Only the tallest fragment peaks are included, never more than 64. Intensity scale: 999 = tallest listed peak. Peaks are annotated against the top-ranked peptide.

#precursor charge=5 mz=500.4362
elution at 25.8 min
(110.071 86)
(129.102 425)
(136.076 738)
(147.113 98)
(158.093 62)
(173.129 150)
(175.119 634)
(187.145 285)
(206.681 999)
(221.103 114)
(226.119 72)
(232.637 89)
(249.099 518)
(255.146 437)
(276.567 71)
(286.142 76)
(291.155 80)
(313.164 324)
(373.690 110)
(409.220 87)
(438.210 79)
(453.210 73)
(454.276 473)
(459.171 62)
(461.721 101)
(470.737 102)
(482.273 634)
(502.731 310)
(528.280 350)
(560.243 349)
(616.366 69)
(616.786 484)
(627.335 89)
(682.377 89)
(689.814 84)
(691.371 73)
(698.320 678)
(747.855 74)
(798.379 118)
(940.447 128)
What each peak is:
110.071,imm. H
136.076,imm. Y
158.093,y1-NH3
175.119,y1
226.119,b2-NH3
286.142,internal-PST
373.690,y5(2+)
409.220,b4-H2O
438.210,y6(2+)
453.210,y3
502.731,b9(2+)
528.280,b5
560.243,y8(2+)
616.786,y9(2+)
689.814,y10-NH3(2+)
698.320,y10(2+)
747.855,b13(2+)
798.379,y12(2+)
Sequence: KNPSTPMM[Oxidation]TVYLDEEHRYDR (confidence 0.55); KNPSTPM[Oxidation]MTVYLDEEHRYDR (confidence 0.40)

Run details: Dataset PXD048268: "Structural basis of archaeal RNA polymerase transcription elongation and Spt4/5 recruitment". Organism of origin: Pyrococcus furiosus. Sample conditions: material: His-tag affinity eluate from cell lysate; genotype: His-tagged rpoD (RNA polymerase subunit D); treatment: pulldown bait: His-tagged RNA polymerase; time: 12 hours growth; medium: half-strength SME with yeast extract, peptone, pyruvate; setting: 95 °C, anaerobic. enzyme=trypsin. Data were collected on Q Exactive HF.